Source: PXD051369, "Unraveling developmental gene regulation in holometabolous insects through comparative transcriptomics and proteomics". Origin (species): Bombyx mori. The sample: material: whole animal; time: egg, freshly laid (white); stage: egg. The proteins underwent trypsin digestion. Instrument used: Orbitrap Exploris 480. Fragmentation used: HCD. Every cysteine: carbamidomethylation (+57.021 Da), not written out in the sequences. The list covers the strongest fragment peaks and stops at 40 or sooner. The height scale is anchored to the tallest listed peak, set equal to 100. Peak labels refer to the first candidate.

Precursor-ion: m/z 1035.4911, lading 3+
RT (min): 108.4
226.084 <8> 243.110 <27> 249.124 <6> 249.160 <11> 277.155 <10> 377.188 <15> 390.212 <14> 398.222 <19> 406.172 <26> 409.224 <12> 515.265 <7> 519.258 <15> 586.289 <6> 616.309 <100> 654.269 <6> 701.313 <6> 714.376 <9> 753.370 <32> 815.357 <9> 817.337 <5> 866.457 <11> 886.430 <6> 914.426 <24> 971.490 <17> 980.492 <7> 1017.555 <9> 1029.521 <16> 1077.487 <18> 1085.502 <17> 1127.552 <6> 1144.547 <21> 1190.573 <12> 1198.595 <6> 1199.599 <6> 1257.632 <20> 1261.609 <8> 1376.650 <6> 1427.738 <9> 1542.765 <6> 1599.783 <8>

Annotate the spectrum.
249.160 (internal YL-28), 277.155 (internal YL), 377.188 (y7^2), 390.212 (y4), 398.222 (b3), 515.265 (y9^2), 519.258 (y5), 586.289 (b5), 616.309 (y6), 701.313 (b6), 714.376 (y13^2), 753.370 (y7), 815.357 (b7), 866.457 (y8), 886.430 (a8), 914.426 (b8), 1029.521 (y9), 1077.487 (b9), 1144.547 (y10), 1190.573 (b10), 1257.632 (y11), 1261.609 (b11), 1376.650 (b12), 1427.738 (y13), 1542.765 (y14), 1599.783 (y15)

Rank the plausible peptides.
FLHGMDNVYLADEGN[+0.9840]GIIDYLHPEGTGR
Probability correct: 0.99

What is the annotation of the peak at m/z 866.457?
m/z 866.457 is due to y8, that is, the last 8 residues (LHPEGTGR), charge 1+.